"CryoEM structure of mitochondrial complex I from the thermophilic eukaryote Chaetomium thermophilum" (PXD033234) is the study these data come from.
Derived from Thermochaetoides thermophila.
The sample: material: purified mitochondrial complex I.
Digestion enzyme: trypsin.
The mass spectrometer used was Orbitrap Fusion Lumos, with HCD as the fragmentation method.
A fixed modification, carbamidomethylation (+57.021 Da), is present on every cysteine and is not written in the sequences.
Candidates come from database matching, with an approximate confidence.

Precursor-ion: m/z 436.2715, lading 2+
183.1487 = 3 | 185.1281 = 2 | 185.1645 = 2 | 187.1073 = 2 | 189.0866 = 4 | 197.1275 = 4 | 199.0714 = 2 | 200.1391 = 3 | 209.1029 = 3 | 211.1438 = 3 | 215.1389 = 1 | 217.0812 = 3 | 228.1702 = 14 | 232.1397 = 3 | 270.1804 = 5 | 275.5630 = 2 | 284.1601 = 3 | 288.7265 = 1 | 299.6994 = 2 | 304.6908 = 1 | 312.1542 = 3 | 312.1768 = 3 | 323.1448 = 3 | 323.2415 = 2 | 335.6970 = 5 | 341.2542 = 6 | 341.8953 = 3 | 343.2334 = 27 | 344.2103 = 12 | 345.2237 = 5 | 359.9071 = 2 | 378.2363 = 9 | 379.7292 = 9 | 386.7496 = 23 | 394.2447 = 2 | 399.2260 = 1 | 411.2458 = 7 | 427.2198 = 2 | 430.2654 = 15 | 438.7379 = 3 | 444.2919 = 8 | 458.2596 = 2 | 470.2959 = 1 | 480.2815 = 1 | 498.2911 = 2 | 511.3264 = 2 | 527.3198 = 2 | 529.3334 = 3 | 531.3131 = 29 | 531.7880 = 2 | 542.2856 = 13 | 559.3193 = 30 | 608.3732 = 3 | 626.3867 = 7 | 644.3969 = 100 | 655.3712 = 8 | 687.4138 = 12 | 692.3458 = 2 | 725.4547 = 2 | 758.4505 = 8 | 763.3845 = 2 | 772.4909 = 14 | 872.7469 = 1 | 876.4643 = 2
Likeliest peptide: LAKDVLGR (firm)
Theoretical neutral mass: 870.5287 Da
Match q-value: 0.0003
Organism: Chaetomium thermophilum
Measured neutral mass: 870.528 Da
Fragment ions:
b2	185.1281
y2	232.1397
internal VLG	270.1804
y6-NH3++	335.6970
y6++	344.2103
y3	345.2237
y7++	379.7292
y4	444.2919
b5	527.3198
y5	559.3193
y6	687.4138
y7	758.4505